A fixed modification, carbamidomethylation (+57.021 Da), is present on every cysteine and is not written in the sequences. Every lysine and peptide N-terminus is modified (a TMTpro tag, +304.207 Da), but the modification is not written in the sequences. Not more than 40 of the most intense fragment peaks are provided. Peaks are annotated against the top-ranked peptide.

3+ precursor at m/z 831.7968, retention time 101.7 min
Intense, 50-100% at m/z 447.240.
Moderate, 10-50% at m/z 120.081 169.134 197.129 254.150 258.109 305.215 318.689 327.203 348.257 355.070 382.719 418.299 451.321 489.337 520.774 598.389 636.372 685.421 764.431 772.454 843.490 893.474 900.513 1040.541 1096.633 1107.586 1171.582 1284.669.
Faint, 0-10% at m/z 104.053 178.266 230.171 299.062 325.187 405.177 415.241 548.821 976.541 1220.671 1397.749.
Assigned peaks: 1096.633 [y8], 893.474 [b5], 636.372 [b3], 451.321 [y1], 1171.582 [b7], 120.081 [immonium F], 1040.541 [b6], 598.389 [y2], 900.513 [y6], 772.454 [y4], 489.337 [b2], 169.134 [PV-CO internal], 685.421 [y3], 418.299 [b1], 254.150 [PVG internal], 258.109 [QE internal], 1284.669 [b8], 764.431 [b4], 1107.586 [b7-CH4SO], 305.215 [tag ion], 197.129 [PV internal], 843.490 [y5], 325.187 [PVGA internal], 1220.671 [b8-CH4SO], 405.177 [QEF internal], 548.821 [y8 2+], 104.053 [immonium M], 1397.749 [b9], 976.541 [b6-CH4SO]
Peptide: LAM[Oxidation]QEFMILPVGASSFK
Certainty: near certain, 99%
Also possible: none found
Monoisotopic mass: 2492.3668 Da
Cleavages seen: 15 of 16
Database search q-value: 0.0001
Protein: Beta-enolase (Eno3, P21550)
Residues: 163-179
Observed mass: 2492.369 Da
Stretches of unproven order: P10-V11

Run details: Taxon: Mus musculus. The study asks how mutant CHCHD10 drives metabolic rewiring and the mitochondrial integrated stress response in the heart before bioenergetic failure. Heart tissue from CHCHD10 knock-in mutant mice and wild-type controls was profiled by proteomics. Sample conditions: material: heart. Proteolysis: trypsin. Precursors were fragmented using HCD; instrument: Orbitrap Fusion Lumos.